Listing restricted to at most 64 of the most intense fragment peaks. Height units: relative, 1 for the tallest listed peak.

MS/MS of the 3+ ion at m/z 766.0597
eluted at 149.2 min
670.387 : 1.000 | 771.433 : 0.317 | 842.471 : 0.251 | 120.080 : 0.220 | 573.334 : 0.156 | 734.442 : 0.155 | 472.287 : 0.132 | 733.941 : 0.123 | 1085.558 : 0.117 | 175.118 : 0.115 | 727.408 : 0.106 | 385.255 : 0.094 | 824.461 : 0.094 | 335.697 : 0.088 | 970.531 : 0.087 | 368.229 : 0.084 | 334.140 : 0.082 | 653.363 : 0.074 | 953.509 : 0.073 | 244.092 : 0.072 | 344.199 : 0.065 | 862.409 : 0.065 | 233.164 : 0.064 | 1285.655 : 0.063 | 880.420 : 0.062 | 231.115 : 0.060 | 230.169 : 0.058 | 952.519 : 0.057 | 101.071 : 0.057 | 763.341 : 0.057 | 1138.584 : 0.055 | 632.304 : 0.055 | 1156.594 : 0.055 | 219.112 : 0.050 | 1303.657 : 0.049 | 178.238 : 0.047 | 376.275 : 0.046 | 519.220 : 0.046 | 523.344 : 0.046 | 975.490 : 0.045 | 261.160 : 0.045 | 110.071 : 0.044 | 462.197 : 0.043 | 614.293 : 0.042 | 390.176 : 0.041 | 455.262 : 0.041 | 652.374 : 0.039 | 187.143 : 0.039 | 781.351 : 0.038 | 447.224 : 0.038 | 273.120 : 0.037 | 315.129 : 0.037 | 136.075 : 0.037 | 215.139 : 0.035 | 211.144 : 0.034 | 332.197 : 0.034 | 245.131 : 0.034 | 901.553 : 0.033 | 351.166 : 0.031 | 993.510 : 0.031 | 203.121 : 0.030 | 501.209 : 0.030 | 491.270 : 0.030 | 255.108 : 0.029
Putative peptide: GAGSYTIMVLFADQATPTSPIR
Est. probability: 99%
PTMs: none | Precursor mass error: +0.2 ppm | Cleavages seen: 14 of 21 | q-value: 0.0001 | Source protein: Calponin-homology (CH) domain-containing protein (FLNA, A0ABI7VSR4) | Position in protein: 842-863 | Taxon: Felis catus | Measured neutral mass: 2295.157 Da | Residues whose order the peaks leave open: G1-S4, Y5-M8, P20-I21
Assignments:
101.07 → a2
120.08 → imm(F)
136.08 → imm(Y)
175.12 → y1
187.14 → internal-TI-CO
203.12 → internal-MV-CO
211.14 → internal-PI
215.14 → internal-TI
219.11 → internal-FA
231.12 → internal-MV
233.16 → internal-LF-CO
244.09 → internal-DQ
245.13 → internal-IM
255.11 → b4-H2O
261.16 → internal-LF
273.12 → b4
315.13 → internal-ADQ
332.20 → internal-LFA
334.14 → internal-FAD
335.70 → y6++
344.20 → internal-IMV
368.23 → y3-NH3
385.26 → y3
447.22 → internal-LFAD
455.26 → y4-NH3
462.20 → internal-FADQ
472.29 → y4
491.27 → internal-MVLF
519.22 → b6-H2O
573.33 → y5
632.30 → b7-H2O
652.37 → y6-H2O
653.36 → y6-NH3
670.39 → y6
763.34 → b8-H2O
771.43 → y7
781.35 → b8
824.46 → y8-H2O
842.47 → y8
862.41 → b9-H2O
880.42 → b9
952.52 → y9-H2O
953.51 → y9-NH3
970.53 → y9
975.49 → b10-H2O
993.51 → b10
1085.56 → y10
1138.58 → y11-H2O
1156.59 → y11
1285.66 → y12-H2O
1303.66 → y12

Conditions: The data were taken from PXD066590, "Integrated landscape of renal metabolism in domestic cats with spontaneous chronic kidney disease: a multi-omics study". Sample origin: Felis catus. Experimental condition: material: kidney medulla. Digestion was done with trypsin. The mass spectrometer used for acquisition was Orbitrap Fusion Lumos.